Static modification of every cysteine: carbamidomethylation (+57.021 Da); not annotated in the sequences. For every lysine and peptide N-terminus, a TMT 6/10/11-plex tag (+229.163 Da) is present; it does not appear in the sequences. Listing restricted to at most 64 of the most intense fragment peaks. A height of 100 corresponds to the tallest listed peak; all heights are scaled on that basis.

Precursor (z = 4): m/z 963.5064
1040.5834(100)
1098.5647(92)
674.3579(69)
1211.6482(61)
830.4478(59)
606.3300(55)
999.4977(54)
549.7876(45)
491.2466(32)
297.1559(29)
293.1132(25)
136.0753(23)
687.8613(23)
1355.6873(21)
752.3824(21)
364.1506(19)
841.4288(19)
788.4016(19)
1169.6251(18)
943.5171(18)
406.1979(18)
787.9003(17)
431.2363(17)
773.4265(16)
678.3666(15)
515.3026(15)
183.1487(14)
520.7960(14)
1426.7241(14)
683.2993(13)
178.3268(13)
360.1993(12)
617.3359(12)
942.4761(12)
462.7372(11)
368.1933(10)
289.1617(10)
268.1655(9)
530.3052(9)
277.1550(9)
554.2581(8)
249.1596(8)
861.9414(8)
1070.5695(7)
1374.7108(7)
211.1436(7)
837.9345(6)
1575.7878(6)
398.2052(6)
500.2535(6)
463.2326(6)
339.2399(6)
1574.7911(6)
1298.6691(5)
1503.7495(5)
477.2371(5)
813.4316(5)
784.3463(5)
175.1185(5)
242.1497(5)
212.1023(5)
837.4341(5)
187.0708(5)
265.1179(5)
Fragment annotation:
175.1185  y1
289.1617  y3
360.1993  y4
431.2363  y5
530.3052  y6
617.3359  y7
674.3579  y8
773.4265  y9
830.4478  y10
1040.5834  y12
520.7960  y12++
1169.6251  y13
1298.6691  y14
1355.6873  y15
1426.7241  y16
861.9414  y19++
515.3026  b3
678.3666  b4
841.4288  b5
942.4761  b6
999.4977  b7
1098.5647  b8
1211.6482  b9
1374.7108  b10
1503.7495  b11
1574.7911  b12
813.4316  a5
1070.5695  a8
183.1487  internal PL-CO
187.0708  internal GE
211.1436  internal PL
242.1497  internal LQ
249.1596  internal IY-CO
265.1179  internal YT
268.1655  internal PLG
277.1550  internal IY
293.1132  internal YE
297.1559  internal PAQ
364.1506  internal YEA
368.1933  internal PAQA
398.2052  internal QTPA
406.1979  internal IYE
477.2371  internal IYEA
554.2581  internal PAQAGE
136.0753  immonium Y
1575.7878  b12 isotope
Ranking:
  GLDYYTGVIYEAVLLQTPAQAGEEPLGVGSVAAGGR [99%]
PTMs: only the fixed ones
Theoretical neutral mass: 3849.9992 Da
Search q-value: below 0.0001
Protein: Histidine--tRNA ligase, cytoplasmic (HARS1, P12081)
Neutral mass: 3849.996 Da
Residues whose order the peaks leave open: G1-D3, V13-T17, P18-Q20, P25-L26

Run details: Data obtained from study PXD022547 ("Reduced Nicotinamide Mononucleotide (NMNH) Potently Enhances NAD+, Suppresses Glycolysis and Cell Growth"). Biological source: Homo sapiens. Enzyme used for proteolysis: trypsin. Instrument used: Orbitrap Fusion Lumos. Fragmentation used: HCD.